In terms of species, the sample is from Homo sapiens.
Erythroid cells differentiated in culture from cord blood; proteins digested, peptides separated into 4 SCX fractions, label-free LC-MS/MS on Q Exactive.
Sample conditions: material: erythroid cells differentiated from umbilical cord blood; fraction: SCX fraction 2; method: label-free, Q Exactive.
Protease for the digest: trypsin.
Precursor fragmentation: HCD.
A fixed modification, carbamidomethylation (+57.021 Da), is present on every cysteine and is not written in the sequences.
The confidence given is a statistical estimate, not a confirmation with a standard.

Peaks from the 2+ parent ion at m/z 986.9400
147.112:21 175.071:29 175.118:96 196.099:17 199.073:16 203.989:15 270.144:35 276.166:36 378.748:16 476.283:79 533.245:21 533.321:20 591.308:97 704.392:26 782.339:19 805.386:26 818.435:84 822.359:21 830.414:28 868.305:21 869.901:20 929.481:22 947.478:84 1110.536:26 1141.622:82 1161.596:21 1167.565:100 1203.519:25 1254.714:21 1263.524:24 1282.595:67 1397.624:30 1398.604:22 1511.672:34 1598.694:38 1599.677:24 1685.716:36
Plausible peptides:
* SSLSSNDDGYENIDSLTR [99%]
Calculated monoisotopic mass: 1971.8658 Da
Mass error: -0.2 ppm
Matched intensity: 66%
From protein: Germinal center-associated signaling and motility-like protein (GCSAML, Q5JQS6)
Protein's organism: Homo sapiens
Labelled peaks: 175.071 is b2, 175.118 is y1, 270.144 is b3-H2O, 276.166 is y2, 476.283 is y4, 591.308 is y5, 704.392 is y6, 818.435 is y7, 929.481 is y8-H2O, 947.478 is y8, 1110.536 is y9, 1167.565 is y10, 1282.595 is y11, 1397.624 is y12, 1511.672 is y13, 1598.694 is y14, 1685.716 is y15